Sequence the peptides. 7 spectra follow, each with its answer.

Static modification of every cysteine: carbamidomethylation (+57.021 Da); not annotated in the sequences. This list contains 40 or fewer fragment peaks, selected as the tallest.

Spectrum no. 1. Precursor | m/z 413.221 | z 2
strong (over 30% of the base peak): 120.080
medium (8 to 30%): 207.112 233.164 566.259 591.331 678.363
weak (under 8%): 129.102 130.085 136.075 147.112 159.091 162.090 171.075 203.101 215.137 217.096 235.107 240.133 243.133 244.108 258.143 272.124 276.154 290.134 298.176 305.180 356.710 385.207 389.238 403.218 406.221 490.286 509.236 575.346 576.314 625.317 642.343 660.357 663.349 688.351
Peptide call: FSTTLEK
Confidence: secure
Modifications: none; Chemical formula: C37H60N8O13; Share of listed intensity explained: 78%; Cleavages seen: 6 of 6; Source protein: Spliceosome associated factor 3, U4/U6 recycling protein (sart-3, Q17430); Precursor neutral mass: 824.427 Da
Peaks accounted for: immonium F = 120.080 | y1-H2O = 129.102 | y1-NH3 = 130.085 | y1 = 147.112 | int(TT) = 203.101 | a2 = 207.112 | int(TL) = 215.137 | b2-H2O = 217.096 | b2 = 235.107 | int(LE) = 243.133 | y2-H2O = 258.143 | int(STT-H2O) = 272.124 | y2 = 276.154 | int(STT) = 290.134 | y3 = 389.238 | int(STTL) = 403.218 | y4 = 490.286 | y5 = 591.331 | y6-H2O = 660.357 | y6 = 678.363

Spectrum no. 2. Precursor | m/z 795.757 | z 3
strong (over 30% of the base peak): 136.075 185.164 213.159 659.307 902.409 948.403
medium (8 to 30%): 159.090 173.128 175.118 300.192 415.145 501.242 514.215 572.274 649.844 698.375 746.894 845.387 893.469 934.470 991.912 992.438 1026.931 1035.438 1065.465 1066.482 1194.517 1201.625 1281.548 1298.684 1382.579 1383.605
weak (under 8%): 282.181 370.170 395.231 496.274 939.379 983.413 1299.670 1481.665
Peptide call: TPPVTPASAAPPPPGIPYNSVAAGR
Confidence: probable
Modifications: none; Chemical formula: C108H169N29O32; Share of listed intensity explained: 21%; Cleavages seen: 8 of 24; Source protein: Not3 domain-containing protein (ntl-3, G5EFX8); Precursor neutral mass: 2384.249 Da
Peaks accounted for: immonium Y = 136.075 | y1 = 175.118 | b4 = 395.231 | b5 = 496.274 | y13^2 = 649.844 | y14^2 = 698.375 | y15^2 = 746.894 | b10 = 893.469 | y9 = 934.470 | y12 = 1201.625 | y13 = 1298.684

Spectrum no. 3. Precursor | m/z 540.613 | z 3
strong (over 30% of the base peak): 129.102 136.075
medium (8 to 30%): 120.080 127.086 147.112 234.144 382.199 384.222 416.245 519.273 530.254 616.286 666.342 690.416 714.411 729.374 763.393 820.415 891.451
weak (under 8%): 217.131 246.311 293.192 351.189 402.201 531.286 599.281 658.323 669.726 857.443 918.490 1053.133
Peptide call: VKDGESLAGPFGLDSK
Confidence: secure
Modifications: none; Chemical formula: C71H114N18O25; Share of listed intensity explained: 50%; Cleavages seen: 8 of 15; Source protein: Complex I-B14.7 (nduf-11, Q17512); Precursor neutral mass: 1618.817 Da
Peaks accounted for: immonium F = 120.080 | y1-H2O = 129.102 | y1 = 147.112 | y2 = 234.144 | y7^2 = 382.199 | y8-NH3^2 = 402.201 | y5 = 519.273 | int(PFGLD) = 530.254 | b6 = 616.286 | y6 = 666.342 | b7 = 729.374 | y7 = 763.393 | y8 = 820.415 | y9 = 891.451

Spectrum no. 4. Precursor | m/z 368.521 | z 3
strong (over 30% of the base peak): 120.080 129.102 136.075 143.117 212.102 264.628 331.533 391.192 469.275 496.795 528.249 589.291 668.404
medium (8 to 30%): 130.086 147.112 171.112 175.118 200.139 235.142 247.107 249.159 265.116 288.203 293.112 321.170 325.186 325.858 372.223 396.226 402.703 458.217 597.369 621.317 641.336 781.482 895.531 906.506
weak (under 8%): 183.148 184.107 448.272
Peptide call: GLEYLHSER
Confidence: secure
Modifications: none; Chemical formula: C48H74N14O16; Share of listed intensity explained: 34%; Cleavages seen: 6 of 8; Source protein: Germinal center kinase 1 (gck-1, H2L099); Precursor neutral mass: 1102.541 Da
Peaks accounted for: immonium Y = 136.075 | a2 = 143.117 | b2 = 171.112 | y1 = 175.118 | y4^2 = 264.628 | y5^2 = 321.170 | y3 = 391.192 | y6^2 = 402.703 | y7-H2O^2 = 458.217 | y4 = 528.249 | y5 = 641.336

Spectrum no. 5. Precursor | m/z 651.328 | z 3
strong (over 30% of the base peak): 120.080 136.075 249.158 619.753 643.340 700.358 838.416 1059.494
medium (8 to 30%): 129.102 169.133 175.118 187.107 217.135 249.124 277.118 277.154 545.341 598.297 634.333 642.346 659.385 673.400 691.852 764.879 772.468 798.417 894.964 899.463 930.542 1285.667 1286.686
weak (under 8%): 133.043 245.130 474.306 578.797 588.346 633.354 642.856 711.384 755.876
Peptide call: YLFENPEEEKQASLVR
Confidence: secure
Modifications: none; Chemical formula: C87H134N22O29; Share of listed intensity explained: 64%; Cleavages seen: 10 of 15; Source protein: Troponin T (mup-2, Q27371); Precursor neutral mass: 1950.962 Da
Peaks accounted for: immonium F = 120.080 | immonium Y = 136.075 | y1 = 175.118 | int(FE-CO) = 249.124 | a2 = 249.158 | int(FE) = 277.118 | b2 = 277.154 | y4 = 474.306 | y5 = 545.341 | y11-H2O^2 = 634.333 | y11^2 = 643.340 | y6 = 673.400 | y12-NH3^2 = 691.852 | y12^2 = 700.358 | y13-H2O^2 = 755.876 | y13^2 = 764.879 | y14^2 = 838.416 | y15^2 = 894.964 | y8 = 930.542 | y11 = 1285.667

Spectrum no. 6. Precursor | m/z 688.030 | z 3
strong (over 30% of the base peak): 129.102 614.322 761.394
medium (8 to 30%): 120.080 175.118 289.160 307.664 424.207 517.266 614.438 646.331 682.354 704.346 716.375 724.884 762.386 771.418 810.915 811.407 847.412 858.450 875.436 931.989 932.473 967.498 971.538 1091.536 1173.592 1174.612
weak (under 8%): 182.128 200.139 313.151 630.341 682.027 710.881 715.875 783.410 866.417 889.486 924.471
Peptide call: KALETLDSISDKFPVENR
Confidence: secure
Modifications: none; Chemical formula: C90H148N24O31; Share of listed intensity explained: 67%; Cleavages seen: 13 of 17; Source protein: T-complex protein 1 subunit epsilon (cct-5, P47209); Precursor neutral mass: 2061.068 Da
Peaks accounted for: immonium F = 120.080 | y1 = 175.118 | b2-H2O = 182.128 | b2 = 200.139 | y2 = 289.160 | y5^2 = 307.664 | y4 = 517.266 | y5 = 614.322 | y11^2 = 646.331 | precursor-H2O^3 = 682.027 | precursor-NH3^3 = 682.354 | b13-H2O^2 = 715.875 | b13-NH3^2 = 716.375 | b13^2 = 724.884 | y6 = 761.394 | b7 = 771.418 | y14^2 = 810.915 | b8 = 858.450 | y15-H2O^2 = 866.417 | y15^2 = 875.436 | y7 = 889.486 | y16^2 = 931.989 | y17^2 = 967.498 | b9 = 971.538 | y9 = 1091.536 | b11 = 1173.592

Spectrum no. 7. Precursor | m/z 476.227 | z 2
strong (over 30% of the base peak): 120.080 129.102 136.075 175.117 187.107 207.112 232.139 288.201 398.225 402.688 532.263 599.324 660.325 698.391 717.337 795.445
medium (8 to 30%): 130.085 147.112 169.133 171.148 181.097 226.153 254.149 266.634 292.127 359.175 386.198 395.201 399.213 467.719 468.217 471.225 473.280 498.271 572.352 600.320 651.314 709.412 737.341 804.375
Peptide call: FSGQHYGR
Confidence: secure
Modifications: none; Chemical formula: C42H58N14O12; Share of listed intensity explained: 44%; Cleavages seen: 7 of 7; Source protein: Peptidase M3A/M3B catalytic domain-containing protein (eelo-2, O62512); Precursor neutral mass: 950.439 Da
Peaks accounted for: immonium F = 120.080 | immonium Y = 136.075 | y1 = 175.117 | a2 = 207.112 | y2 = 232.139 | y4^2 = 266.634 | b3 = 292.127 | y6^2 = 359.175 | y3 = 395.201 | y7^2 = 402.688 | precursor-NH3^2 = 467.719 | precursor-NH3^2+i = 468.217 | y4 = 532.263 | y5 = 660.325 | y6 = 717.337 | y7 = 804.375

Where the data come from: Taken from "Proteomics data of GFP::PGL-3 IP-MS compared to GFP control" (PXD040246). Species: Caenorhabditis elegans. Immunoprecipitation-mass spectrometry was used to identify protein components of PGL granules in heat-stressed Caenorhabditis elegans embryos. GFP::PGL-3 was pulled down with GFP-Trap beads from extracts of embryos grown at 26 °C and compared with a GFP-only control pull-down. Recorded for this sample: material: embryos; treatment: heat stress (26 °C); extract: GFP-Trap immunoprecipitation. Protease used: trypsin. The mass spectrometer used was Orbitrap Exploris 480, with HCD as the fragmentation method.